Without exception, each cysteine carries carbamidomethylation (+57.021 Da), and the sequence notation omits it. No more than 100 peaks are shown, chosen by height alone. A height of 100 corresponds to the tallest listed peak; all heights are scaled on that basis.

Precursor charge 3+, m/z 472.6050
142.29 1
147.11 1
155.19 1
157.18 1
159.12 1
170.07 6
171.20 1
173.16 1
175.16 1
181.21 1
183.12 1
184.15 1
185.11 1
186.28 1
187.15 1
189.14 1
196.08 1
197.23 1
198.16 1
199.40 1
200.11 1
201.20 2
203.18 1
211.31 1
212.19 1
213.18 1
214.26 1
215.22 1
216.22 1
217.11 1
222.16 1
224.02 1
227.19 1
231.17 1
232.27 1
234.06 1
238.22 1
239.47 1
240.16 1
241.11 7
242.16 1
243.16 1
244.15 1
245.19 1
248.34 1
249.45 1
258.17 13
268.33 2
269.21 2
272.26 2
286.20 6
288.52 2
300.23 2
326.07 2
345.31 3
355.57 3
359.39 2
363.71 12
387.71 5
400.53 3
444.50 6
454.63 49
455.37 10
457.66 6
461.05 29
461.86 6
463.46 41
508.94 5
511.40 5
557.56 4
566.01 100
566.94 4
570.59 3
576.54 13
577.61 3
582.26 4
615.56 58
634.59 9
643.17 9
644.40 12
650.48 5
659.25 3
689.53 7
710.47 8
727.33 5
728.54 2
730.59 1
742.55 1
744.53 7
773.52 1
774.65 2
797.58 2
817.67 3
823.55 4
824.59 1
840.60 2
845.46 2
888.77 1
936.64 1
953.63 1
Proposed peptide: WVNQAQLLTSKK (near certain, 99%)
Calculated monoisotopic mass: 1414.7932 Da
Error: -0.1 ppm
Share of listed intensity explained: 48%
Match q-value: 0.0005
Protein's organism: Staphylococcus aureus
Neutral mass: 1414.793 Da
Matched peaks:
- 566.01: y10^2
- 615.56: y11^2
- 463.46: y4
- 258.17: a2 or y2-17
- 576.54: y5
- 689.53: y6
- 286.20: b2
- 508.94: y9^2
- 727.33: b6
- 582.26: b5-17
- 577.61: y5+i
- 817.67: y7
- 840.60: b7

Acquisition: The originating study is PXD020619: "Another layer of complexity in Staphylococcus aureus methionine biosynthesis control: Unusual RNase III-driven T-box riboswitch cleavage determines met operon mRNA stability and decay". Organism(s): Staphylococcus aureus subsp. aureus str. Newman. Sample details: strain: Newman; material: cells; medium: chemically defined medium without methionine; treatment: methionine addition after methionine deprivation; dose: 10 mM methionine. Digested with trypsin. Fragment m/z values are accurate only to about 0.5.